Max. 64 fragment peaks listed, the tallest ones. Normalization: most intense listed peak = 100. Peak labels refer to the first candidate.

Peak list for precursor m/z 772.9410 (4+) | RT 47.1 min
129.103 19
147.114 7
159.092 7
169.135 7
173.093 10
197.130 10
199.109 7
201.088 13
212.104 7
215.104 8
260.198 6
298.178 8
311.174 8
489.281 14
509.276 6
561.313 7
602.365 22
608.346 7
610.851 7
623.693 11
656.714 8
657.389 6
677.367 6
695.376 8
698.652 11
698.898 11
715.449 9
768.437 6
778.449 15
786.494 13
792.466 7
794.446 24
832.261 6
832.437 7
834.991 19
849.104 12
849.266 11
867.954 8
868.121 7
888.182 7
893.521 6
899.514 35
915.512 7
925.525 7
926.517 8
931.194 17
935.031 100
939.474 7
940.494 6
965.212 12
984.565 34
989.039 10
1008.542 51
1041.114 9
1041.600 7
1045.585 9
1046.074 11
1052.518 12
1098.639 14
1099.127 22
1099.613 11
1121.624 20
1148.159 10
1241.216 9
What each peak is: y1 +K (147.114) | y2 +L (260.198) | y8 (915.512) | y14++ (778.449) | y15++ +L (834.991) | y16++ +E (899.514) | y17++ +A (935.031) | y17+++ (623.693) | y18++ +V (984.565) | y18+++ (656.714) | y19++ +L (1041.114) | y21++ +VD (1148.159) | y23++ +SV (1241.216) | y26+++ +PNV (931.194) | y26++++ (698.652) | b2 +VP (197.130) | b3 +T (298.178) | b5 +PN (509.276) | b6 +V (608.346) | b7 +S (695.376) | b8 +V (794.446) | b9 +V (893.521) | b10 +D (1008.542) | b11 +L (1121.624) | b22+++ (768.437) | y1-H2O (129.103) | y17-NH3++ (926.517) | b7-H2O (677.367) | a2 (169.135) | internal AE-CO (173.093) | internal PT (199.109) | internal AE (201.088) | internal PN (212.104) | internal VD (215.104) | internal PNV (311.174) | y26++++ iso1 (698.898)
Best hit: VPTPNVSVVDLVAELARPTSKEEINAVLK (confidence 0.95)
Elemental formula: C137H234N36O44; Calculated mass: 3087.7180 Da; Share of listed intensity explained: 66%; Backbone bonds with an ion: 17 of 28; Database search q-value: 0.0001; From protein: Glyceraldehyde-3-phosphate dehydrogenase (gap, A0A6N7IU28); Location: 234-262; Observed mass: 3087.735 Da; Stretches of unproven order: V1-P2, P4-N5, A16-K21, E23-V27
Likely co-fragmented peptide: GAWLSTHGELPVEKTLTGVLVNAIIGEKR, 4+, precursor 772.94. Ions: y4 (489.281) | y5 (602.365) | y6 (715.449) | y7 (786.494) | b10 (1052.518)

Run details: Species sampled: Desulfofundulus sp. TPOSR. Conditions of this sample: strain: TPOSR (DSM 110707); genome: GCF_011393055.1; material: cells; treatment: lactate (20 mM) as electron donor; time: mid-exponential phase. The proteins underwent trypsin digestion. Spectra were recorded on Orbitrap Exploris 480 using HCD fragmentation.